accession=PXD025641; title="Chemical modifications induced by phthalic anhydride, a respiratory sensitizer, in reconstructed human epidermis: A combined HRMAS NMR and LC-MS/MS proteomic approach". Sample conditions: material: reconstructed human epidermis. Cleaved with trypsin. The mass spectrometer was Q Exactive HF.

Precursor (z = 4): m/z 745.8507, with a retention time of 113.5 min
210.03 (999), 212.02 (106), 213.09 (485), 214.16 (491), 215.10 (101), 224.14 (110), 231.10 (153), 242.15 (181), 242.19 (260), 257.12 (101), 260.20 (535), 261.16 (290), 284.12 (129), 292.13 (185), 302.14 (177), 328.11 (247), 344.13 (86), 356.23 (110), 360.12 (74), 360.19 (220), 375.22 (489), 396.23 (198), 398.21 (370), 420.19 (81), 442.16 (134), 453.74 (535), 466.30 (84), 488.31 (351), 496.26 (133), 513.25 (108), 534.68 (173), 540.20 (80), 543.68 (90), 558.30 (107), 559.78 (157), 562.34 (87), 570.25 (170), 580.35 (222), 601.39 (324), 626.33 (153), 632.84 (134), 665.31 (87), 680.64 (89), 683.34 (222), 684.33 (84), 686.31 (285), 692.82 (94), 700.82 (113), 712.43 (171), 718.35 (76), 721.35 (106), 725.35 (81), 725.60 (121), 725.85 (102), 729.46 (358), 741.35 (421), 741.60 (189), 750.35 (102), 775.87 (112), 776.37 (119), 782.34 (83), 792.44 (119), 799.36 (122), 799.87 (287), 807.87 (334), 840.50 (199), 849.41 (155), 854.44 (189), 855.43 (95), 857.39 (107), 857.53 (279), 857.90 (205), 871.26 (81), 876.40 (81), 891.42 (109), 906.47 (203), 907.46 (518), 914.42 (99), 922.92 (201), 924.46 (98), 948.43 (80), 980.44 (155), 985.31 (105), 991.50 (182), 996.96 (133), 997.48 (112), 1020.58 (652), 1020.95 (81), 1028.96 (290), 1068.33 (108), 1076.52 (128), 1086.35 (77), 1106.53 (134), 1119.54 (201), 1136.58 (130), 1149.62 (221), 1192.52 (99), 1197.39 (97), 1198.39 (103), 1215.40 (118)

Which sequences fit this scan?
QILKNPDDPDMVDVFM(ox)DHLDIDHNK, probability 0.90; QILKNPDDPDM(ox)VDVFMDHLDIDHNK, probability 0.10
These differ only in where the modification sits.

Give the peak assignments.
453.74 -> b8-H2O(2+) | 907.46 -> b8-NH3 | 214.16 -> a2 | 741.35 -> y6 | 398.21 -> y3 | 807.87 -> y13(2+) | 261.16 -> y2 | 1028.96 -> y17(2+) | 686.31 -> y17(3+) | 328.11 -> int PDD | 580.35 -> b5-NH3 | 906.47 -> b8-H2O | 922.92 -> y15(2+) | 1119.54 -> b10-NH3 | 396.23 -> b7-H2O(2+) | 854.44 -> y7 | 741.60 -> parent-NH3(4+) | 991.50 -> y8 | 242.15 -> b2 | 559.78 -> b10-H2O(2+) | 980.44 -> y16(2+) | 626.33 -> y5 | 442.16 -> int NPDD | 1106.53 -> y9 | 496.26 -> y8(2+) | 996.96 -> y17-CH4SO(2+) | 799.36 -> y13-NH3(2+) | 792.44 -> b7-NH3 | 776.37 -> y13-CH4SO(2+) M+1 | 700.82 -> y11(2+) | 775.87 -> y13-CH4SO(2+) | 224.14 -> b2-H2O | 356.23 -> int LKN | 513.25 -> y4 | 750.35 -> y12(2+) | 257.12 -> y4(2+) | 1192.52 -> y20(2+) | 924.46 -> b8 | 344.13 -> int PDM | 466.30 -> b4-NH3 | 540.20 -> int PDDPD | 948.43 -> y16-CH4SO(2+) | 718.35 -> y12-CH4SO(2+)